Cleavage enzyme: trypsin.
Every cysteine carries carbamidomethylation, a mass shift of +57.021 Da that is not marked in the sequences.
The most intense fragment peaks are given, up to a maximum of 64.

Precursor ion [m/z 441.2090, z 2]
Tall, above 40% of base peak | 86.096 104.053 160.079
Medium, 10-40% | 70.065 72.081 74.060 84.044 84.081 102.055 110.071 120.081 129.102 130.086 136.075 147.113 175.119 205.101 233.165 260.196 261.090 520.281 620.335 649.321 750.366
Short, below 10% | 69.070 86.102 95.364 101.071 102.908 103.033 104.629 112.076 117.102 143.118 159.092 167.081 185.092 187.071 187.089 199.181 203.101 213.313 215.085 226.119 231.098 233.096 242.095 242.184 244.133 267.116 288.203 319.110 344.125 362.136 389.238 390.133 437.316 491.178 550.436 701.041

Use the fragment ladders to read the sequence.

For precursor m/z 441.2090 and charge 2+: neutral mass 880.403 Da.

y-ion series, C-terminus onward, starting at 19.018 (water plus a proton):
y1 147.113: +128.095 = K
y2 260.196: +113.083 = L/I
y3 389.238: +129.042 = E
y4 520.281: +131.043 = M
y5 649.321: +129.040 = E
y6 750.366: +101.045 = T
Gap from the last y ion to MH+: 131.04 = M

The b ladder begins at 1.007 (a proton) and is read from the N-terminus:
b2 233.096: +232.089 = a gap, perhaps M + T
b3 362.136: +129.040 = E

With a calculated mass of 880.403 Da, MTEMELK is the matched peptide. Telling L from I takes more than these masses.

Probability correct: 99%
Explained peaks: 74.06 T immonium, 84.04 E-H2O immonium, 84.08 K-NH3 immonium, 86.10 L/I immonium, 102.06 E immonium, 104.05 M immonium, 129.10 y1-H2O, 130.09 y1-NH3, 147.11 y1, 203.10 int. TE-CO, 205.10 a2, 215.09 b2-H2O, 231.10 int. TE, 233.10 b2, 242.18 y2-H2O, 260.20 y2, 261.09 int. EM, 344.13 b3-H2O, 362.14 b3, 389.24 y3, 390.13 int. EME, 491.18 int. TEME, 520.28 y4, 649.32 y5, 750.37 y6